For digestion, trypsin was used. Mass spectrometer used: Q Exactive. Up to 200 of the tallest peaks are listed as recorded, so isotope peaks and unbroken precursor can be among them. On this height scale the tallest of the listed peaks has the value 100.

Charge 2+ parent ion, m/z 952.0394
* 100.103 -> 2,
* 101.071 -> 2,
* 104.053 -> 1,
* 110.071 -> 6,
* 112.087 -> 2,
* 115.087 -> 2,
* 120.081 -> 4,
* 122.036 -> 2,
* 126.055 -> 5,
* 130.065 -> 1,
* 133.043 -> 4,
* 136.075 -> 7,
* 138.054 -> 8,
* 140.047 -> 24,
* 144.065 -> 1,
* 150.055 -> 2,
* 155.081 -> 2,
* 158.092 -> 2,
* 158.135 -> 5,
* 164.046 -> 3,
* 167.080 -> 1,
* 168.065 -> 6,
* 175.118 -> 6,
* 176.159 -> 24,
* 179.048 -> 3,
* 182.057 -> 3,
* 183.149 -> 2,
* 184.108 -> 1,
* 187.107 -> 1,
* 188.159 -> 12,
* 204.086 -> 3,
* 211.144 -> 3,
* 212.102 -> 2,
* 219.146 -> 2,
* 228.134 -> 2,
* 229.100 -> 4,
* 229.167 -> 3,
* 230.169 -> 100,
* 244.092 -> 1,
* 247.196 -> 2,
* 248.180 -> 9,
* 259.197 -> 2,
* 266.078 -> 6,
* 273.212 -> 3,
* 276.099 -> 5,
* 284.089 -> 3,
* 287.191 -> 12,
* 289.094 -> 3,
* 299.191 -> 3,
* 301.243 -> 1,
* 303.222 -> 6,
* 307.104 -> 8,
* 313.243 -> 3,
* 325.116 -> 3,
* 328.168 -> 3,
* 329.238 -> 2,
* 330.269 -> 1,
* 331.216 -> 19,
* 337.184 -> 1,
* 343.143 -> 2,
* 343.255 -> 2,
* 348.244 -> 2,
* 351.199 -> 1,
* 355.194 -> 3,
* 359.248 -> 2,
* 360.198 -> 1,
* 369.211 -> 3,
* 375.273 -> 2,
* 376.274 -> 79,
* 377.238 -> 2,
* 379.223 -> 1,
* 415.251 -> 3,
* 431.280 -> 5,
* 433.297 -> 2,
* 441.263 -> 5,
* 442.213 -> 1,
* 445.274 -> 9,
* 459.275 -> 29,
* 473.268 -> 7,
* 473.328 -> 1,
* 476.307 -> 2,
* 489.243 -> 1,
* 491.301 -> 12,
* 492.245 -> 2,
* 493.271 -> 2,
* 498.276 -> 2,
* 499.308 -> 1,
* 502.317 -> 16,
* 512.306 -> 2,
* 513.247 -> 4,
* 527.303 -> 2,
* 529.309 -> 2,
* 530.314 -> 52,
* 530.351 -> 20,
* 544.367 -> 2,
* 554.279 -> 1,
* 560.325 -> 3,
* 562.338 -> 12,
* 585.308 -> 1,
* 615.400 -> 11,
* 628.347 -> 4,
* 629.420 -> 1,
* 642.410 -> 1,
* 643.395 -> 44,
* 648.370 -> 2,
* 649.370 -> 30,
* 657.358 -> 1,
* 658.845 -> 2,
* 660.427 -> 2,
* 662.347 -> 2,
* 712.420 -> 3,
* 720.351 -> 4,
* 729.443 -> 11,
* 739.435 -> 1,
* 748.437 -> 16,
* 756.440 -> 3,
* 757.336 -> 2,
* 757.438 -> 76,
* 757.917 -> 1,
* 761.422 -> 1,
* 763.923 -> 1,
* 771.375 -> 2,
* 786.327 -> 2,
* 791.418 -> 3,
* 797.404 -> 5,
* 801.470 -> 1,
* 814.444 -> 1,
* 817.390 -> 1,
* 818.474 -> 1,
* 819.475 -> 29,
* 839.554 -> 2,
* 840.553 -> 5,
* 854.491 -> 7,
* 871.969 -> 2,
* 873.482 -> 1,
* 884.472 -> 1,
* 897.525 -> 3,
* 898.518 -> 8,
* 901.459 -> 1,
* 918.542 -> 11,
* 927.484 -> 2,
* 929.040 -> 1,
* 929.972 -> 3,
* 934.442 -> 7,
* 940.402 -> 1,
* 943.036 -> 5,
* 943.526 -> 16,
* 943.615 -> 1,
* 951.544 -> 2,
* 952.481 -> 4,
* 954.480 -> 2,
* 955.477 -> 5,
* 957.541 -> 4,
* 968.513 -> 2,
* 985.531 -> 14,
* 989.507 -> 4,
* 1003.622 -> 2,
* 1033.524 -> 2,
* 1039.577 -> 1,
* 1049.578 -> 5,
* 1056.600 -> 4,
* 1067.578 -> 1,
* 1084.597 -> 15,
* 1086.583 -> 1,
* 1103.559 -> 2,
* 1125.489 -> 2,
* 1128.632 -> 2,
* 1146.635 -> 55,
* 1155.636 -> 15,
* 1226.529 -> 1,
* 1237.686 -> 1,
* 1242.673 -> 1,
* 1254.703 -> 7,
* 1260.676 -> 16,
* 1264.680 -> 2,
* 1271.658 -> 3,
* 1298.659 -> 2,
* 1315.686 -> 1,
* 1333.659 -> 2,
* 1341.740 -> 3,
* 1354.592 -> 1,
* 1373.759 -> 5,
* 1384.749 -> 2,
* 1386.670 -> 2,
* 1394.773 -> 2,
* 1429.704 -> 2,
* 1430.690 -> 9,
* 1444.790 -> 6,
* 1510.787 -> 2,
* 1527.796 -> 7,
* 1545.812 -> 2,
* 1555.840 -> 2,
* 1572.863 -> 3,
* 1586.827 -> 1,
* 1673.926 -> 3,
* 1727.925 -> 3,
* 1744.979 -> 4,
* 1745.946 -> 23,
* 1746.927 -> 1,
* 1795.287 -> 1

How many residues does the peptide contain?
The peptide is 14 residues long.

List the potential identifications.
[TMT6plex]-TQALNPMVAVSADK[TMT6plex] - secure

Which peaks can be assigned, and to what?
376.274 -> y1, 491.301 -> y2, 562.338 -> y3, 649.370 -> y4, 748.437 -> y5, 819.475 -> y6, 918.542 -> y7, 1049.578 -> y8, 1146.635 -> y9, 1260.676 -> y10, 1373.759 -> y11, 1444.790 -> y12, 1572.863 -> y13, 331.216 -> b1, 459.275 -> b2, 530.314 -> b3, 643.395 -> b4, 757.438 -> b5, 854.491 -> b6, 985.531 -> b7, 1084.597 -> b8, 1155.636 -> b9, 1254.703 -> b10, 1341.740 -> b11, 1527.796 -> b13, 359.248 -> y1-NH3, 801.470 -> y6-H2O, 1128.632 -> y9-H2O, 1242.673 -> y10-H2O, 1555.840 -> y13-NH3, 441.263 -> b2-H2O, 512.306 -> b3-H2O, 1067.578 -> b8-NH3, 1237.686 -> b10-NH3, 1394.773 -> b12-H2O, 303.222 -> a1, 431.280 -> a2, 502.317 -> a3, 615.400 -> a4, 729.443 -> a5, 957.541 -> a7, 1056.600 -> a8, 943.036 -> parent-H2O(2+), 943.526 -> parent-NH3(2+), 184.108 -> int(NP-CO), 187.107 -> int(VS), 212.102 -> int(NP), 228.134 -> int(LN), 229.100 -> int(PM), 328.168 -> int(PMV), 343.143 -> int(NPM), 442.213 -> int(NPMV), 498.276 -> int(PMVAV), 585.308 -> int(PMVAVS), 101.071 -> immonium Q, 104.053 -> immonium M, 230.169 -> cleaved tag